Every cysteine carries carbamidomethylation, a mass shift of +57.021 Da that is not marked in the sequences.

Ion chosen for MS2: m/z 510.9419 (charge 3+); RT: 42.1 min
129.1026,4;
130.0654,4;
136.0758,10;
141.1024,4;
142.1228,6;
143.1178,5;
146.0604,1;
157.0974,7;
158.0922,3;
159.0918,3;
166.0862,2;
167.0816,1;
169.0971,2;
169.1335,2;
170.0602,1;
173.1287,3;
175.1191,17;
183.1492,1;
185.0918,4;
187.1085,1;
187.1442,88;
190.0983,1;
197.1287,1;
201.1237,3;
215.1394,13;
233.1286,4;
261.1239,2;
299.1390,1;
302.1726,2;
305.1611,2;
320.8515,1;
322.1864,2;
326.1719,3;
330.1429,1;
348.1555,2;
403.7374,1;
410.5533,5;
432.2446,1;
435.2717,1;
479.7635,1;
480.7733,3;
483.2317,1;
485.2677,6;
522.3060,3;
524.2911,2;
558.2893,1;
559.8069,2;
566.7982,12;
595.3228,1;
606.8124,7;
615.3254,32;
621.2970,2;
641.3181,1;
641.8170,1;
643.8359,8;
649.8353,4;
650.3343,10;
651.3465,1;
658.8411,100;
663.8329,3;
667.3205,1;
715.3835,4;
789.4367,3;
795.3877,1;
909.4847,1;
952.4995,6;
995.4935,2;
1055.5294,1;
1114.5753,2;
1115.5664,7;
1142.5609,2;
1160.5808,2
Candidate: TISPYYRQSLFR - 0.99
Modifications: none; Molecular formula: C71H107N19O19; Theoretical neutral mass: 1529.7991 Da; Protein: Alpha-crystallin A chain (CRYAA, P02489); Species: Homo sapiens; Measured neutral mass: 1529.804 Da; Specificity: one end was not made by the enzyme; Residues whose order the peaks leave open: R7-Q8
Assignments:
  136.0758 immonium Y
  157.0974 internal-SP-CO
  158.0922 y1-NH3
  167.0816 internal-SP-H2O
  173.1287 internal-IS-CO
  175.1191 y1
  185.0918 internal-SP
  187.1442 a2
  197.1287 b2-H2O
  201.1237 internal-IS
  215.1394 b2
  233.1286 internal-PY-CO
  261.1239 internal-PY
  302.1726 b3
  305.1611 y2-NH3
  322.1864 y2
  330.1429 internal-SPY-H2O
  348.1555 internal-SPY
  403.7374 y6(2+)
  410.5533 y9(3+)
  435.2717 y3
  483.2317 internal-YYR
  485.2677 y7(2+)
  522.3060 y4
  558.2893 y8-NH3(2+)
  566.7982 y8(2+)
  606.8124 y9-NH3(2+)
  615.3254 y9(2+)
  649.8353 y10-H2O(2+)
  650.3343 y10-NH3(2+)
  658.8411 y10(2+)
  715.3835 y11(2+)
  789.4367 y6-NH3
  952.4995 y7-NH3
  1114.5753 y8-H2O
  1115.5664 y8-NH3

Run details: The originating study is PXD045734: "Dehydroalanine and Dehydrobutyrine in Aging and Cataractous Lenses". The analysed material came from Homo sapiens. Lens regions homogenized and split into water-soluble, urea-soluble and urea-insoluble fractions; reduced, alkylated, trypsin-digested, STAGE-tip cleaned; nanoLC C18 90-min gradient, Q Exactive Plus, data-dependent HCD MS/MS. Sample details: material: lens fiber cells; extract: urea-insoluble fraction; lens region: outer nucleus. Cleaved with trypsin. Frag. method: HCD.